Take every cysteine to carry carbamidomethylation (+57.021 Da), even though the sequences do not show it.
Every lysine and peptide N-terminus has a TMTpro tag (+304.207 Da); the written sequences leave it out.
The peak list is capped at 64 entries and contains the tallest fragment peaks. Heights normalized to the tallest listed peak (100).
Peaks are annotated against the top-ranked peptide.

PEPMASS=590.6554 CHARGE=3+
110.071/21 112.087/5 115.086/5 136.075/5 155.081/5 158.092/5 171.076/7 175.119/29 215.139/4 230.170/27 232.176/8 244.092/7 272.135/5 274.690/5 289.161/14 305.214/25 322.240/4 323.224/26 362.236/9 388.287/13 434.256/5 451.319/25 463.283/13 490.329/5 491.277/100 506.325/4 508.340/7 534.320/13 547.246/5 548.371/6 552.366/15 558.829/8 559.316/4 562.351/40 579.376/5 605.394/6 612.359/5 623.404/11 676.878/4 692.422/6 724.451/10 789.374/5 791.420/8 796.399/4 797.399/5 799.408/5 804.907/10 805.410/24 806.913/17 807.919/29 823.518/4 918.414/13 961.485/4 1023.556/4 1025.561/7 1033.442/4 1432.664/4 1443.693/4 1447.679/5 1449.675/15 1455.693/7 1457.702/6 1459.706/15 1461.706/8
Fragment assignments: y1 = 175.119 | y2 = 289.161 | y4 = 547.246 | y6 = 789.374 | y7 = 918.414 | y8 = 1033.442 | b5(2+) = 612.359 | b6(2+) = 676.878 | y1-NH3 = 158.092 | y2-NH3 = 272.135 | imm. R-NH3 = 112.087 | whole tag = 305.214
Sequence: KDELEEENR (0.90)
Modified residues: only the fixed ones
Formula: C62[13C]14H126N16[15N]4O27
Calculated mass: 1768.9452 Da
Matched intensity: 16%
Bond coverage: 7 of 8
Observed mass: 1768.944 Da
Order not fixed by the main ion series: L4-E5

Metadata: Sample origin: Homo sapiens. Digestion protease: trypsin. Run on Orbitrap Exploris 480, fragmented with HCD.